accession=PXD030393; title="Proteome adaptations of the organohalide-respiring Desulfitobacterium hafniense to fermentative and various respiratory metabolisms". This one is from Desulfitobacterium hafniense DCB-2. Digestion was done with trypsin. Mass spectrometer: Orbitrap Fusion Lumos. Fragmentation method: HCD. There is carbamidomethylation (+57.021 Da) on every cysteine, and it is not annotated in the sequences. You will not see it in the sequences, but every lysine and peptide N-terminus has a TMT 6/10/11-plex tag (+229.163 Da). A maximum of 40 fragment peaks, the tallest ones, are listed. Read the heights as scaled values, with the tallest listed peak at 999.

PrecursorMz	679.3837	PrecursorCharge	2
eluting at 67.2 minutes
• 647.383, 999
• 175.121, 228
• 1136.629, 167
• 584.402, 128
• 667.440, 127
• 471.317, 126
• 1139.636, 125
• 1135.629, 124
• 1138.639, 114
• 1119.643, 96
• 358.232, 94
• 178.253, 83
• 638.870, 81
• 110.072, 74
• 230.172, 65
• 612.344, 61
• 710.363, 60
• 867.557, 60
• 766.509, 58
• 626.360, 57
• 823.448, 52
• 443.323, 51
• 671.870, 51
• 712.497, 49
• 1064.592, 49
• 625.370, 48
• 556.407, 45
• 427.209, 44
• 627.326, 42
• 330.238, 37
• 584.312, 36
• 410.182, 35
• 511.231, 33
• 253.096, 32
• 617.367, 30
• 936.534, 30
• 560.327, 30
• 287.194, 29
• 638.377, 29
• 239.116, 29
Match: GALLM[Oxidation]VTHDR (99%)
Formula: C55[13C]4H101N16[15N]O17S
Cleavages seen: 7 of 9
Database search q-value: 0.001
Taxon: Desulfitobacterium hafniense
Neutral mass: 1356.753 Da
Order not fixed by the main ion series: V6-T7, H8-D9
Marked peaks: 110.072 imm. H, 175.121 y(1), 230.172 intact tag, 287.194 b(1), 330.238 a(2), 358.232 b(2), 410.182 y(3)-NH3, 427.209 y(3), 443.323 a(3), 471.317 b(3), 511.231 y(4)-NH3, 556.407 a(4), 584.402 b(4), 627.326 y(5), 647.383 precursor-CH4SO++, 667.440 b(5)-CH4SO, 710.363 y(6)-CH4SO, 766.509 b(6)-CH4SO, 823.448 y(7)-CH4SO, 867.557 b(7)-CH4SO, 936.534 y(8)-CH4SO, 1119.643 b(9)-CH4SO